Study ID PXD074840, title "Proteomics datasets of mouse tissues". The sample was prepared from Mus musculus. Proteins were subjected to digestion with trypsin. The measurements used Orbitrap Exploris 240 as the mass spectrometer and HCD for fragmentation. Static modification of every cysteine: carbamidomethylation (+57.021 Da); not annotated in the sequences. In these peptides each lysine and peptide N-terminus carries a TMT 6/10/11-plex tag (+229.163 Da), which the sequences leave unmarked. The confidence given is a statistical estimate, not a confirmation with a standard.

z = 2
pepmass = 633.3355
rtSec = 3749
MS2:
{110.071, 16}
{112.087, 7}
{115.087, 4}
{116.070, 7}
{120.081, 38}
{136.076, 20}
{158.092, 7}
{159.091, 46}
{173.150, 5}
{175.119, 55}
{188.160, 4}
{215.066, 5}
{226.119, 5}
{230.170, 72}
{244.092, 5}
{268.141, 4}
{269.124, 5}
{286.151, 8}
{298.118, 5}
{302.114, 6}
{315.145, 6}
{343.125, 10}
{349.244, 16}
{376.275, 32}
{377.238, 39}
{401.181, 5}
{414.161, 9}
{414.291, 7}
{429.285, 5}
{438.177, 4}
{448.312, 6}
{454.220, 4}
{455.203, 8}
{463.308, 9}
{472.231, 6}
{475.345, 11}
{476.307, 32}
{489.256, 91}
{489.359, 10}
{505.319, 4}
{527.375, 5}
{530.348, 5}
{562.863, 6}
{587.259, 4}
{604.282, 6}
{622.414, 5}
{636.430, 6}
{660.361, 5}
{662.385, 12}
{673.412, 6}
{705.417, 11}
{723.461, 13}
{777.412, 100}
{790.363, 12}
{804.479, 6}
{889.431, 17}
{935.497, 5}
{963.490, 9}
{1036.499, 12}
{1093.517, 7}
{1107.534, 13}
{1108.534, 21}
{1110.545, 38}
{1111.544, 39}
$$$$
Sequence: FVWDWQR (secure, 99%)
Modifications: only the fixed ones
Precursor error: +0.7 ppm
Explained intensity: 60%
Cleavages seen: 6 of 6
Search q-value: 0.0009
Residues whose order the peaks leave open: none
Annotated peaks: 175.12 = y1, 489.26 = y3, 604.28 = y4, 790.36 = y5, 889.43 = y6, 377.24 = b1, 476.31 = b2, 662.39 = b3, 777.41 = b4, 963.49 = b5, 158.09 = y1-NH3, 286.15 = y2-NH3, 472.23 = y3-NH3, 587.26 = y4-NH3, 349.24 = a1, 448.31 = a2, 935.50 = a5, 302.11 = internal-WD, 315.15 = internal-WQ, 401.18 = internal-VWD, 112.09 = immonium R-NH3, 120.08 = immonium F, 159.09 = immonium W, 230.17 = cleaved tag